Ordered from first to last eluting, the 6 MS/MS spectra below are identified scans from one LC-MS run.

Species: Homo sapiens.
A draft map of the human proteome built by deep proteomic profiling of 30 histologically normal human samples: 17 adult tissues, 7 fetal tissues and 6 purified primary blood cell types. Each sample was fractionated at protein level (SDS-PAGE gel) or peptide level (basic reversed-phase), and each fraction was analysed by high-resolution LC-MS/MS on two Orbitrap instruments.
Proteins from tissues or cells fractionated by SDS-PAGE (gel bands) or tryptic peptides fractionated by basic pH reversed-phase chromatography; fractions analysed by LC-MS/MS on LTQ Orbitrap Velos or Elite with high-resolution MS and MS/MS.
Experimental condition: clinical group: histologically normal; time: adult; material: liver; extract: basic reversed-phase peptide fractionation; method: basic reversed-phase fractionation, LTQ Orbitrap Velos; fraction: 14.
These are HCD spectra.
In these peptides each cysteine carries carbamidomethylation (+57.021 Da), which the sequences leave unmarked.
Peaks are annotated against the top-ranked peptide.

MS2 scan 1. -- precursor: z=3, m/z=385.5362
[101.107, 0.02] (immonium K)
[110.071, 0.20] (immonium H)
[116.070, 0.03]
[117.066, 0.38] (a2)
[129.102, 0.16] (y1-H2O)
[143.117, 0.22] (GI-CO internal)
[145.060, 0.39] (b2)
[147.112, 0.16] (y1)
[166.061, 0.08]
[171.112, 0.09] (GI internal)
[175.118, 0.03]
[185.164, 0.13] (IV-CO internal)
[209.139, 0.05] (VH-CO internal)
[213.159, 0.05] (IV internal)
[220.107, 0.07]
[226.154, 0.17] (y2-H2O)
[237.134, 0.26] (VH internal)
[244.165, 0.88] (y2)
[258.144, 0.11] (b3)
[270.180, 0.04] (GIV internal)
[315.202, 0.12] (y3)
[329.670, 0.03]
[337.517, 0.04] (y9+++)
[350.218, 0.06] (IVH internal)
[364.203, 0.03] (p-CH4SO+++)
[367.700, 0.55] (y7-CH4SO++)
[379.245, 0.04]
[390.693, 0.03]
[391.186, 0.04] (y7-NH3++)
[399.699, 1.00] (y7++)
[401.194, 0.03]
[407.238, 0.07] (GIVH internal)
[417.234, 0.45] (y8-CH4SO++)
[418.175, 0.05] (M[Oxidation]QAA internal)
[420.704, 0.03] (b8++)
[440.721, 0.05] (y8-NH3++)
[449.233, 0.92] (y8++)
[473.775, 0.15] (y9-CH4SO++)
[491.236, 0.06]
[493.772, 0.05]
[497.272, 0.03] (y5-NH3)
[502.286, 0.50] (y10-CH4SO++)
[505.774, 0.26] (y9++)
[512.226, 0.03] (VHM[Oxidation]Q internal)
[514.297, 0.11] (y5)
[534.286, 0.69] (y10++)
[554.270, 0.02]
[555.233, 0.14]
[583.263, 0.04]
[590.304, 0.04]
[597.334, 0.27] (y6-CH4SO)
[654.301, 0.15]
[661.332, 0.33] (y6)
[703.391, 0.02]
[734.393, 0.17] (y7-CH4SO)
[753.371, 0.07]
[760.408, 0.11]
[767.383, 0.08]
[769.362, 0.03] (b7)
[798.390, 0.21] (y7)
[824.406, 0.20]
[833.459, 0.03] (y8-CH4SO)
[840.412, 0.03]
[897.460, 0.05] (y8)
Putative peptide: SGIVHM[Oxidation]QAAPK (confidence 0.99)
Modified residues: oxidation on M6; Source protein: 11-beta-hydroxysteroid dehydrogenase 1 (HSD11B1, P28845); Species: Homo sapiens

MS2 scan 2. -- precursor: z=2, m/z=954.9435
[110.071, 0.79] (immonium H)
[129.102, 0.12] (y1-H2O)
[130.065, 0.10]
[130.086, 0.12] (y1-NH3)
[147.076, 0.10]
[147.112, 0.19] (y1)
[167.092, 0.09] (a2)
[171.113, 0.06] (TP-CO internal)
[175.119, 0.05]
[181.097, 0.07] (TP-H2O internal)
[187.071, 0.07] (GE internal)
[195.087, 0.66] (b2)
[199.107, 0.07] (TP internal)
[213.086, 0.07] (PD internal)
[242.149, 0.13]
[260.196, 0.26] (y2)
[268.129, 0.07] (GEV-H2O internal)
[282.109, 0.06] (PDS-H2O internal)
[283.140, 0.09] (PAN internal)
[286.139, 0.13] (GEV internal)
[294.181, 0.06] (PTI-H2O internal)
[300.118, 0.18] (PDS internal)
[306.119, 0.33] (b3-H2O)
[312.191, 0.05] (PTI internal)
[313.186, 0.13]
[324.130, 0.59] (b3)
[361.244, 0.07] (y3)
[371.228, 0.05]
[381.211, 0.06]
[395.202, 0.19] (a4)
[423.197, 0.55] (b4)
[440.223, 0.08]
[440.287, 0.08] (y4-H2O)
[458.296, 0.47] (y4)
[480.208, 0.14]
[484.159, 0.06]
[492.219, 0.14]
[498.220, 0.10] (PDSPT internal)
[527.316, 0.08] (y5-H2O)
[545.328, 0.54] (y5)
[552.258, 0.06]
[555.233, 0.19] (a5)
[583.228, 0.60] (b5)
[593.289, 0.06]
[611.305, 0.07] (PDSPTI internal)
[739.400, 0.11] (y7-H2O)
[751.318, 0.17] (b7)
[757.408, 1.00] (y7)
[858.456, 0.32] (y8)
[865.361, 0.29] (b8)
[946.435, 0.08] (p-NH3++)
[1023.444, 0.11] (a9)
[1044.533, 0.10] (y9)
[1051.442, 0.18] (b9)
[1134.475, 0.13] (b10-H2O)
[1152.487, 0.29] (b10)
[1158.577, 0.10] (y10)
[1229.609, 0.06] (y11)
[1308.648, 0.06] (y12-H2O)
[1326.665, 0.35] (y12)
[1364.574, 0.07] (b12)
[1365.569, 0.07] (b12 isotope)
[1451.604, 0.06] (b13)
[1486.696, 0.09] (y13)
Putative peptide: HGEVCPANWTPDSPTIK (confidence 0.99)
Modified residues: only the fixed ones; Source protein: Thioredoxin-dependent peroxide reductase, mitochondrial (PRDX3, P30048); Species: Homo sapiens

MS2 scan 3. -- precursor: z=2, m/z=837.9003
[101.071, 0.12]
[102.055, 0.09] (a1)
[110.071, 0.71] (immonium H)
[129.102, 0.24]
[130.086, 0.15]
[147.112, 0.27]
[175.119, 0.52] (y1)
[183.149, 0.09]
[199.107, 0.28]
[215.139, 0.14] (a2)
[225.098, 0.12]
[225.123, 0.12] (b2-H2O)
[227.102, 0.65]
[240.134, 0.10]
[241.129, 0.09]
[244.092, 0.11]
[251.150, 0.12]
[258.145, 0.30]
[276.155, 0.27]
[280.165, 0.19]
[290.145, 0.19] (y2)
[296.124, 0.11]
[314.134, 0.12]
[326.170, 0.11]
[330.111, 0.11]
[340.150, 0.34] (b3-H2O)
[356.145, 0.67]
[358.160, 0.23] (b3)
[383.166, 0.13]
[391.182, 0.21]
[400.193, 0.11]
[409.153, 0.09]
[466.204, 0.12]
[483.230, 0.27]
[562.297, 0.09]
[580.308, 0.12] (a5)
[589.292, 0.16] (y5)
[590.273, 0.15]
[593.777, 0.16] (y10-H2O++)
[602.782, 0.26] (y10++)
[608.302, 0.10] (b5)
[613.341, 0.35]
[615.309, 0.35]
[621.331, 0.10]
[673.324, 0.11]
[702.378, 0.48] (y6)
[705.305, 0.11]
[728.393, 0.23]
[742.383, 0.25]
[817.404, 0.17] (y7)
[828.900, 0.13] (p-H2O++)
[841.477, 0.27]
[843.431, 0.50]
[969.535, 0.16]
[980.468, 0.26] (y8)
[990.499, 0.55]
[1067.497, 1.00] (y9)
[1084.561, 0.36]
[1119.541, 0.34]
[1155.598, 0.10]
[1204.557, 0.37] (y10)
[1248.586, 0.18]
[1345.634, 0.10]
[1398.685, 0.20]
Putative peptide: ELDLHSYDLGIEN[Deamidated]R (confidence 0.99)
Modified residues: deamidation on N13; Source protein: Isocitrate dehydrogenase [NADP] cytoplasmic (IDH1, O75874); Species: Homo sapiens

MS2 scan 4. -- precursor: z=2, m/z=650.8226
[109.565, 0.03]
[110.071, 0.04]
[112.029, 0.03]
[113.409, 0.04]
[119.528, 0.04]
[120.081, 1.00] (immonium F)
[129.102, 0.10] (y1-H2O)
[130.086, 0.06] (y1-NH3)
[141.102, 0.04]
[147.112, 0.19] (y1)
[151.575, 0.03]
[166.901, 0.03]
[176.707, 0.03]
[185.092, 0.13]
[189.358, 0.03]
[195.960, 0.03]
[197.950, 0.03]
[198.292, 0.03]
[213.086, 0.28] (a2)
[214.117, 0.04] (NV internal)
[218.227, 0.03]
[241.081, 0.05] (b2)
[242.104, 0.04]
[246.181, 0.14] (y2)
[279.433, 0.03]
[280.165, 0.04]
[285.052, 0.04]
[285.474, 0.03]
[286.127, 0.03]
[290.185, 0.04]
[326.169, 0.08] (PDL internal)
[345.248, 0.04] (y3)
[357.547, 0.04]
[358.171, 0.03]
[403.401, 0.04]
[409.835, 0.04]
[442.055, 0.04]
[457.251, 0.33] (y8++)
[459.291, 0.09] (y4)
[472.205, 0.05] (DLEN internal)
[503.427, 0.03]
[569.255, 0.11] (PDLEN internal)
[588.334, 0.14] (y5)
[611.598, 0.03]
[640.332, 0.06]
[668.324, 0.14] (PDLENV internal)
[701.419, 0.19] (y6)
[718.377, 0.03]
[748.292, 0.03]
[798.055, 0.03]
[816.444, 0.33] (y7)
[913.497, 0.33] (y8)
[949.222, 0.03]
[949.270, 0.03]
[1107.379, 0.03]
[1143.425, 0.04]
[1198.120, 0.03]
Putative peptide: [Gln->pyro-Glu]-QEFPDLENVVK (confidence 0.99)
Modified residues: cyclisation to pyroglutamate on the N-terminus; Source protein: Deoxyribonuclease-2-alpha (DNASE2, O00115); Species: Homo sapiens

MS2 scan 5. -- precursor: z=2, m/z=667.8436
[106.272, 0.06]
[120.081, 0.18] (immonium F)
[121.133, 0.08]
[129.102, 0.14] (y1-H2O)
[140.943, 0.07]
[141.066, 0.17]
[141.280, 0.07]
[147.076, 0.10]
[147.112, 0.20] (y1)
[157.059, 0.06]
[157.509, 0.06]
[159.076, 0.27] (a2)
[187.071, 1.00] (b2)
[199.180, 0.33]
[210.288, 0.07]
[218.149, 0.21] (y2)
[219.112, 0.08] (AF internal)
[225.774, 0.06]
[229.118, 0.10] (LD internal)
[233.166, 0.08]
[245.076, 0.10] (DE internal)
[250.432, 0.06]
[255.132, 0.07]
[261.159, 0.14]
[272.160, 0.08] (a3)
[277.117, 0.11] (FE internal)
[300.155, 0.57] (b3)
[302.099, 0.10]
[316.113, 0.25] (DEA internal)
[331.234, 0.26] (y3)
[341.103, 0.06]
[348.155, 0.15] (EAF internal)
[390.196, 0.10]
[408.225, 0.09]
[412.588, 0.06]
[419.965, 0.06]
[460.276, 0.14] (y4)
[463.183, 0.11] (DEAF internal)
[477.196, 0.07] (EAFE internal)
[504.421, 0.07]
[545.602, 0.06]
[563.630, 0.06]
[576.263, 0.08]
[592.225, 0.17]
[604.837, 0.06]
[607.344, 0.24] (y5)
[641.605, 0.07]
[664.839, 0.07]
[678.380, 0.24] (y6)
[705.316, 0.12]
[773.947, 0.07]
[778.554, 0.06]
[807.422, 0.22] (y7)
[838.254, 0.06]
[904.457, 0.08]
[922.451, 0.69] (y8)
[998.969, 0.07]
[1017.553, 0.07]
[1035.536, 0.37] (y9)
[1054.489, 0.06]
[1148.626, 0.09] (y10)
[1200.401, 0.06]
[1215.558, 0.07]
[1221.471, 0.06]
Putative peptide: GELLDEAFELAK (confidence 0.99)
Modified residues: none; Source protein: L-serine dehydratase/L-threonine deaminase (SDS, P20132); Species: Homo sapiens

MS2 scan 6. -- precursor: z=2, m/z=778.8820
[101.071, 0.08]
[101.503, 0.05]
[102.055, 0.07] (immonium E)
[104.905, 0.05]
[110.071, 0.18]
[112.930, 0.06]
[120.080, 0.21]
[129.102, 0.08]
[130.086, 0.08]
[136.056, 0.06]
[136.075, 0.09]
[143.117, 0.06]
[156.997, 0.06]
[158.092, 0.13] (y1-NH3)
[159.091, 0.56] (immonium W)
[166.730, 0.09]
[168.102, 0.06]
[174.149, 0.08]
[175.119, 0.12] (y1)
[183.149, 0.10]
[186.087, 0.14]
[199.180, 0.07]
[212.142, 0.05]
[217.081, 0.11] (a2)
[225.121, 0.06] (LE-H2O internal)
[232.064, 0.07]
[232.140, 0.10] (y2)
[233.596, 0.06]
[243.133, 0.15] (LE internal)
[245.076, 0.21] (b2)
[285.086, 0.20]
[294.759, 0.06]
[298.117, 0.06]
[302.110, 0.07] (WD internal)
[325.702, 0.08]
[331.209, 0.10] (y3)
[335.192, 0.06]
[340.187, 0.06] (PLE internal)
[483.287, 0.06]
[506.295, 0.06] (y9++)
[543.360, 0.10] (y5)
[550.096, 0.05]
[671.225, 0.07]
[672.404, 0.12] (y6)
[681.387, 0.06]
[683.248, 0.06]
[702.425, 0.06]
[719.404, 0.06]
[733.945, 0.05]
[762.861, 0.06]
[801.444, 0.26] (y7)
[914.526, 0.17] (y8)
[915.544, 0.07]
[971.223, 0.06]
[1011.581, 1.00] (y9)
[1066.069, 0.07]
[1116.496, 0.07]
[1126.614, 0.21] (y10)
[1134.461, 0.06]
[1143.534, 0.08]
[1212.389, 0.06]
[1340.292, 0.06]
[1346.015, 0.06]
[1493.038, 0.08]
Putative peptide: N[Deamidated]EWDPLEEVIVGR (confidence 0.99)
Modified residues: deamidation on N1; Source protein: Glycine amidinotransferase, mitochondrial (GATM, P50440); Species: Homo sapiens